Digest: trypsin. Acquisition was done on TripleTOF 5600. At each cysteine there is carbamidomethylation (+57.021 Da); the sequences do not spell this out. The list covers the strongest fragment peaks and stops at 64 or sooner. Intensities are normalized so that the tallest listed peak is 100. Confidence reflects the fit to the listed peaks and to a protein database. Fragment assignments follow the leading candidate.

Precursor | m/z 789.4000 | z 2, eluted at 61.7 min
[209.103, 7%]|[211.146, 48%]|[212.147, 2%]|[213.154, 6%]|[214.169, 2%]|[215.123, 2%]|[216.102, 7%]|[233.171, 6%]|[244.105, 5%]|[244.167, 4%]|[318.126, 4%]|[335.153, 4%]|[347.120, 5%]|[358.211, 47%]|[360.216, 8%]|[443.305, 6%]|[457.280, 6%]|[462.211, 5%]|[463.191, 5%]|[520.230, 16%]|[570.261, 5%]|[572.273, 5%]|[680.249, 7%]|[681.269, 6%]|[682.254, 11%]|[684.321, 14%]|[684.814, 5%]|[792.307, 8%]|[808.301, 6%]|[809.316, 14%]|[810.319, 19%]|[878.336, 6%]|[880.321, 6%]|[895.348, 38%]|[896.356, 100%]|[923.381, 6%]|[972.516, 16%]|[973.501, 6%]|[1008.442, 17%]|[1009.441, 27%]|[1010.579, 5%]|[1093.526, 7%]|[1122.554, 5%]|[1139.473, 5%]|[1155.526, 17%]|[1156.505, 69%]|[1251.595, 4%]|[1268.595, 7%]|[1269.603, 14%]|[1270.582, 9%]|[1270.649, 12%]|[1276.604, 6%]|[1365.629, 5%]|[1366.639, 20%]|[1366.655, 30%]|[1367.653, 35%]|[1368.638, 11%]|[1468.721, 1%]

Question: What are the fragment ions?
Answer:
y2 +CR 335.15
y4 +GQ 520.23
y5 +C 680.25
y7 +SQ 895.35
y8 +I 1008.44
y9 +F 1155.53
y10 +L 1268.60
y11 +P 1365.63
y2-NH3 318.13
y7-NH3 878.34

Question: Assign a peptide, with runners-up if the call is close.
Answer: VIPLFISQCGQCR (almost certain)

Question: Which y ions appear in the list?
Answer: y2, y4, y5, y7, y8, y9, y10 and y11.

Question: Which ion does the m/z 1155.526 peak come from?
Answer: m/z 1155.526, ion y9, the last 9 residues (FISQCGQCR), charge 1+.